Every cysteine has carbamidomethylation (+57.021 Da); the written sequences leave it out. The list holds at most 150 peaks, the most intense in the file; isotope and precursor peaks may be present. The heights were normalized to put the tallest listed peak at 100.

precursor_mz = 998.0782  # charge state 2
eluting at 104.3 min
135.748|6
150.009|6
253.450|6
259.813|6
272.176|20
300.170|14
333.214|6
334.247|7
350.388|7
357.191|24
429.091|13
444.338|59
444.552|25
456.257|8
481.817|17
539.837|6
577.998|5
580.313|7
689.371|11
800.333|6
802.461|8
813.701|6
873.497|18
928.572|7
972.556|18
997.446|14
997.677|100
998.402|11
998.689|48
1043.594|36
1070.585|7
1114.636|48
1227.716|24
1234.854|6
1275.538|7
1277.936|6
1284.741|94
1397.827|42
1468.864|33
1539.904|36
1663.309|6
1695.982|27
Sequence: WLGVAALGLAAVALGTVAWR
Posterior probability: 99%
Chemical formula: C95H151N25O22
Calculated mass: 1994.1466 Da
Precursor mass error: -2.4 ppm
Matched intensity: 54%
Source protein: Mitochondrial amidoxime reducing component 2 (MTARC2, Q969Z3)
Species: Homo sapiens
Measured neutral mass: 1994.142 Da
Order taken from the database: W1-L2, G15-R20
Assigned peaks:
* 272.18 = a2
* 300.17 = b2
* 357.19 = b3
* 456.26 = b4
* 689.37 = y6
* 802.46 = y7
* 873.50 = y8
* 972.56 = y9
* 1043.59 = y10
* 1114.64 = y11
* 1227.72 = y12
* 1284.74 = y13
* 1397.83 = y14
* 1468.86 = y15
* 1539.90 = y16
* 1695.98 = y18

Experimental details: Biological source: Homo sapiens. Protease used: trypsin. For these spectra the fragmentation method was HCD.